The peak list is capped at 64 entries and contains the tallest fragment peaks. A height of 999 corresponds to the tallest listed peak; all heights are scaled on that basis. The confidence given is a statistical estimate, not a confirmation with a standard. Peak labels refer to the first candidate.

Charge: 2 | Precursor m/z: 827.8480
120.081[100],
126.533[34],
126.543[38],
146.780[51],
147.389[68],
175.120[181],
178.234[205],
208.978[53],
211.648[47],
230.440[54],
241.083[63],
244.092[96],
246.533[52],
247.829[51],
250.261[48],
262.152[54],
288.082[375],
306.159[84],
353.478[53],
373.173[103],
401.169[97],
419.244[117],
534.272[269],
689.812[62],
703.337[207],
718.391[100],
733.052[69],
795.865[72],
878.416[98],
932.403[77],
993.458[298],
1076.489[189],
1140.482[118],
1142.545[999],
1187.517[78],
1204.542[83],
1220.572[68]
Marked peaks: 175.120 (y1), 241.083 (b2-H2O), 306.159 (y2), 419.244 (y3), 534.272 (y4), 718.391 (y6), 878.416 (y7), 993.458 (y8), 1076.489 (y9-CH4SO), 1140.482 (y9), 1204.542 (y10-CH4SO)
Sequence: (+42.01)-TDQQM(+15.99)DC(+57.02)ALDLMR
How sure: firm, 99%
PTMs: acetylation on the N-terminus, oxidation on M5 and carbamidomethylation on C7
Chemical formula: C64H107N19O26S3
Theoretical neutral mass: 1653.6797 Da
Precursor error: +1.1 ppm
Share of listed intensity explained: 33%
Bonds covered: 8 of 12
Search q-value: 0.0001
Residues the ladder does not order: T1-Q4, A8-L9

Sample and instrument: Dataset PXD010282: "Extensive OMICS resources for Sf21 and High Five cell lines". Species in the dataset: Spodoptera frugiperda and Trichoplusia ni. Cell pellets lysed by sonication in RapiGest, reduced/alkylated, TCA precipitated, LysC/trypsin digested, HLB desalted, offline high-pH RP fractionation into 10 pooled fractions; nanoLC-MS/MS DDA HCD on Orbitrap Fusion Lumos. The sample: strain: High Five; material: cells; extract: tryptic peptides, high pH reversed-phase prefractionated; method: MaxQuant Andromeda peak list, HCD FTMS. The protease here was trypsin. These are deconvoluted peaks, so an ion of higher charge, the precursor included, can appear at its 1+ m/z.